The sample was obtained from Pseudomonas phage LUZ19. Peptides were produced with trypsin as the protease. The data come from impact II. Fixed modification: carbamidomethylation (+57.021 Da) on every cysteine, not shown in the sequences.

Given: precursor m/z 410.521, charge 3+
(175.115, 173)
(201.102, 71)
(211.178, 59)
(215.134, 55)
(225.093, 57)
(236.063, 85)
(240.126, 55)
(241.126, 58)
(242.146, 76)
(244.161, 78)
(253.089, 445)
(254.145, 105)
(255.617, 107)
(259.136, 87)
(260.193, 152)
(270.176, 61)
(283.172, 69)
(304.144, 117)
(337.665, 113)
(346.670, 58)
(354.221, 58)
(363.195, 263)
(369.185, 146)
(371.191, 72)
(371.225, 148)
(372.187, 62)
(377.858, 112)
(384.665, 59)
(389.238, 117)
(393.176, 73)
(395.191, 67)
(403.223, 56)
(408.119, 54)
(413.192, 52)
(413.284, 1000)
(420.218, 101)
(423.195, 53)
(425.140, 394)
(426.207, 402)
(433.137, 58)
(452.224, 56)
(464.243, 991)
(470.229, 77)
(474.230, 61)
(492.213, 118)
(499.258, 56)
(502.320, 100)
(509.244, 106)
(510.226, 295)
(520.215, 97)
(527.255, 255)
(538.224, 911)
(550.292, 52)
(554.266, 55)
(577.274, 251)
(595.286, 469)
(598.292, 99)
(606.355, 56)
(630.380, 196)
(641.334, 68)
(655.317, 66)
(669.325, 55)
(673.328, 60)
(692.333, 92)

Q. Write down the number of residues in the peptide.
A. A total of 11 residues.

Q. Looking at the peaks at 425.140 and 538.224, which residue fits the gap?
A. Peak-to-peak difference 113.084; matches leucine or isoleucine (L/I), residue mass 113.084.

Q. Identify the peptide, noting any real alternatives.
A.
- DHN[Deamidated]GLPMTSTR | 0.95

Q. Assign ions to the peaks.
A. 175.115 [y(1)], 363.195 [y(3)], 464.243 [y(4)], 595.286 [y(5)], 692.333 [y(6)], 346.670 [y(6)++], 403.223 [y(7)++], 253.089 [b(2)], 425.140 [b(4)], 538.224 [b(5)], 259.136 [y(2)-NH3], 577.274 [y(5)-H2O], 337.665 [y(6)-H2O++], 408.119 [b(4)-NH3], 520.215 [b(5)-H2O], 225.093 [a(2)], 510.226 [a(5)], 423.195 [internal HN[Deamidated]GL]